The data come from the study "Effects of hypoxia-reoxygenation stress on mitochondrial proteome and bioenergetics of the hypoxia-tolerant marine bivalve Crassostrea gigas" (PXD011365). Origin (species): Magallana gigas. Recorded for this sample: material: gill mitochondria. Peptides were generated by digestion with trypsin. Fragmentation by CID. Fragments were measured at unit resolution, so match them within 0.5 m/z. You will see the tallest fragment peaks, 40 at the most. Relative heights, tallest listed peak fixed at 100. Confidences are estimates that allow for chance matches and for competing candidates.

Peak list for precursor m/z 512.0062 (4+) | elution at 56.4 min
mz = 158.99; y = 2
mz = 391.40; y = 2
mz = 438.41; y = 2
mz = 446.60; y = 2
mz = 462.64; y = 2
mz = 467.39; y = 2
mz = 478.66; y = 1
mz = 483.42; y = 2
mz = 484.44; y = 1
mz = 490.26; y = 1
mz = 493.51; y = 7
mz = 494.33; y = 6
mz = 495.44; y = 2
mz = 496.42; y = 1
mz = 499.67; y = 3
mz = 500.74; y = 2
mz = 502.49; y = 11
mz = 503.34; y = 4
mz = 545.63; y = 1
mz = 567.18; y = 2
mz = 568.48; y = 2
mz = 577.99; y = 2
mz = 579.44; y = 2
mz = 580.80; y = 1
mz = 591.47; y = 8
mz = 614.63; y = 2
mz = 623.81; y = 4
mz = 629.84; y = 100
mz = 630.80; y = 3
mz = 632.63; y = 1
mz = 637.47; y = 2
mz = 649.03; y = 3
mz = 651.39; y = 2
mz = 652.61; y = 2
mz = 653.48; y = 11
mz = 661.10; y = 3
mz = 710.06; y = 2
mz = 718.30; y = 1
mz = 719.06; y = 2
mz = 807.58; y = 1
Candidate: SADSNRLFLMEYDDIKK
Chance of being right: 0.99
Monoisotopic mass: 2043.9935 Da
Error: +1.1 ppm
Share of listed intensity explained: 63%
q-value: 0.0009
Neutral mass: 2043.996 Da
Matched peaks:
mz = 158.99; y = 2; ion = unknown
mz = 391.40; y = 2; ion = y_6++
mz = 438.41; y = 2; ion = unknown
mz = 446.60; y = 2; ion = unknown
mz = 462.64; y = 2; ion = unknown
mz = 467.39; y = 2; ion = unknown
mz = 478.66; y = 1; ion = unknown
mz = 483.42; y = 2; ion = unknown
mz = 484.44; y = 1; ion = unknown
mz = 490.26; y = 1; ion = unknown
mz = 493.51; y = 7; ion = unknown
mz = 494.33; y = 6; ion = unknown
mz = 495.44; y = 2; ion = unknown
mz = 496.42; y = 1; ion = unknown
mz = 499.67; y = 3; ion = unknown
mz = 500.74; y = 2; ion = unknown
mz = 502.49; y = 11; ion = b_9++
mz = 503.34; y = 4; ion = unknown
mz = 545.63; y = 1; ion = unknown
mz = 567.18; y = 2; ion = unknown
mz = 568.48; y = 2; ion = unknown
mz = 577.99; y = 2; ion = unknown
mz = 579.44; y = 2; ion = unknown
mz = 580.80; y = 1; ion = unknown
mz = 591.47; y = 8; ion = y_14+++
mz = 614.63; y = 2; ion = unknown
mz = 623.81; y = 4; ion = unknown
mz = 629.84; y = 100; ion = y_15+++
mz = 630.80; y = 3; ion = unknown
mz = 632.63; y = 1; ion = unknown
mz = 637.47; y = 2; ion = unknown
mz = 649.03; y = 3; ion = unknown
mz = 651.39; y = 2; ion = unknown
mz = 652.61; y = 2; ion = unknown
mz = 653.48; y = 11; ion = y_16+++
mz = 661.10; y = 3; ion = unknown
mz = 710.06; y = 2; ion = unknown
mz = 718.30; y = 1; ion = unknown
mz = 719.06; y = 2; ion = unknown
mz = 807.58; y = 1; ion = unknown